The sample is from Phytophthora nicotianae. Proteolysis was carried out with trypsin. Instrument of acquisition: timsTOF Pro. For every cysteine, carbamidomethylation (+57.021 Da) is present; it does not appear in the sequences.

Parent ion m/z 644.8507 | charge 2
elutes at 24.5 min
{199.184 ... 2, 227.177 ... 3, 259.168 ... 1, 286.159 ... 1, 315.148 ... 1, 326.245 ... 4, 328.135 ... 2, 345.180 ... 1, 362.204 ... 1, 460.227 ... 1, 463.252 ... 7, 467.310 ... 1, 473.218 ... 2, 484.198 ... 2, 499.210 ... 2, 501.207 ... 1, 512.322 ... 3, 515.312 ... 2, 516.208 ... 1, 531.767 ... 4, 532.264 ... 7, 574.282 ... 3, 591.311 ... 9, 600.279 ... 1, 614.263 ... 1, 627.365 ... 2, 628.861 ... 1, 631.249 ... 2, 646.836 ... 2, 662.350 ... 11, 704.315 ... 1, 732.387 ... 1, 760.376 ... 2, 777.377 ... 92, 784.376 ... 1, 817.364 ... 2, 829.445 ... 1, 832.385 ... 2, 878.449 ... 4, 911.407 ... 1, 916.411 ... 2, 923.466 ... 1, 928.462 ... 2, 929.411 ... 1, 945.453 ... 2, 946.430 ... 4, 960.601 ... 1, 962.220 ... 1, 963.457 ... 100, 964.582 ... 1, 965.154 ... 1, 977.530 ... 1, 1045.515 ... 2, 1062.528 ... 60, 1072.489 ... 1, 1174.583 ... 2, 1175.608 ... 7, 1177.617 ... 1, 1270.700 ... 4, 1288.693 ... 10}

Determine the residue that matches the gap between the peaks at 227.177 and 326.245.
Observed 99.068, residue mass 99.068, matched to valine (V).

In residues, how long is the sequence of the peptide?
Length: 11 residues.

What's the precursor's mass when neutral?
(m/z − 1.00728) × 2 = 1287.687 Da.

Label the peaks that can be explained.
362.204 -> y3; 463.252 -> y4; 591.311 -> y5; 662.350 -> y6; 777.377 -> y7; 963.457 -> y8; 1062.528 -> y9; 531.767 -> y9++; 1175.608 -> y10; 227.177 -> b2; 326.245 -> b3; 512.322 -> b4; 345.180 -> y3-NH3; 574.282 -> y5-NH3; 945.453 -> y8-H2O; 946.430 -> y8-NH3; 199.184 -> a2; 1288.693 -> prec

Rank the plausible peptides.
LIVWN[Deamidated]AQTTNK (prob. 99%)